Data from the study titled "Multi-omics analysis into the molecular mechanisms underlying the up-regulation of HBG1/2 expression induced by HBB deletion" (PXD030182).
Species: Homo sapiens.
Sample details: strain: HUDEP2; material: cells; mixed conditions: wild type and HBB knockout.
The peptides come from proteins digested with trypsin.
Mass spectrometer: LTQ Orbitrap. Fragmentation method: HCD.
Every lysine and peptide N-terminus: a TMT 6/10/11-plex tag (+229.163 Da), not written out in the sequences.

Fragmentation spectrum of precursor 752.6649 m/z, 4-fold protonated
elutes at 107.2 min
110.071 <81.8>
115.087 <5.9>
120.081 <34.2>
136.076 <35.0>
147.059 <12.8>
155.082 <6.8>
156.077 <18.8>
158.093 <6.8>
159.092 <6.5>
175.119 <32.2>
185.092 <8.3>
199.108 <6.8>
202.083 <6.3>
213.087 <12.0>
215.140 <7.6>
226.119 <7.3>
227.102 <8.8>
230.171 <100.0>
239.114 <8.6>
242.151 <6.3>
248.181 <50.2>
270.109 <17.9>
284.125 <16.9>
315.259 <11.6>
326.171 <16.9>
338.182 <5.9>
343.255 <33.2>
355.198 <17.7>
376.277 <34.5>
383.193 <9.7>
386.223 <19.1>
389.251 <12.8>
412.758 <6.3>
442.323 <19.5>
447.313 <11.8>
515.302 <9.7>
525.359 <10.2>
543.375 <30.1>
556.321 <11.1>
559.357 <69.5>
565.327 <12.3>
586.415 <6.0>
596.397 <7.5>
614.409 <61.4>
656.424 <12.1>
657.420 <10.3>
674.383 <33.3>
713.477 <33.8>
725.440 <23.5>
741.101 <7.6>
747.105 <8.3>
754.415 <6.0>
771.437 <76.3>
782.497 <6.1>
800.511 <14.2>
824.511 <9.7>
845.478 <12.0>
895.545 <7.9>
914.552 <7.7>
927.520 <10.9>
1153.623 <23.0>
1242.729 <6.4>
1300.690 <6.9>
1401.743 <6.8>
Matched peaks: 175.12 (y1 +R) | 389.25 (y3 +LT) | 559.36 (y5 +GI) | 674.38 (y6 +D) | 771.44 (y7 +P) | 386.22 (y7^2) | 927.52 (y9 +GV) | 1153.62 (y11 +PE) | 1300.69 (y12 +F) | 1401.74 (y13 +T) | 343.26 (b1 +L) | 442.32 (b2 +V) | 543.38 (b3 +T) | 614.41 (b4 +A) | 713.48 (b5 +V) | 800.51 (b6 +S) | 914.55 (b7 +N) | 1242.73 (b10 +NTI) | 158.09 (y1-NH3) | 754.42 (y7-NH3) | 525.36 (b3-H2O) | 596.40 (b4-H2O) | 782.50 (b6-H2O) | 845.48 (b14-H2O^2) | 315.26 (a1) | 586.42 (a4) | 185.09 (int PD-CO) | 199.11 (int PE-CO) | 202.08 (int SN) | 213.09 (int PD) | 215.14 (int TI) | 227.10 (int PE) | 239.11 (int HT) | 242.15 (int IQ) | 270.11 (int PDG) | 284.13 (int PEG) | 338.18 (int VHT) | 383.19 (int PEGV) | 110.07 (imm(H)) | 120.08 (imm(F)) | 230.17 (intact tag)
Putative peptide: LVTAVSNNTIQVHTFPEGVPDGILTR
Estimated confidence: very strong
Bonds covered: 17 of 25 | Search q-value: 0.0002 | From protein: WD repeat and HMG-box DNA-binding protein 1 (WDHD1, O75717) | Position in protein: 67-92 | Neutral mass: 3006.630 Da | Residues whose order the peaks leave open: N8-I10, Q11-H13, P16-E17, G18-V19, G22-I23, L24-T25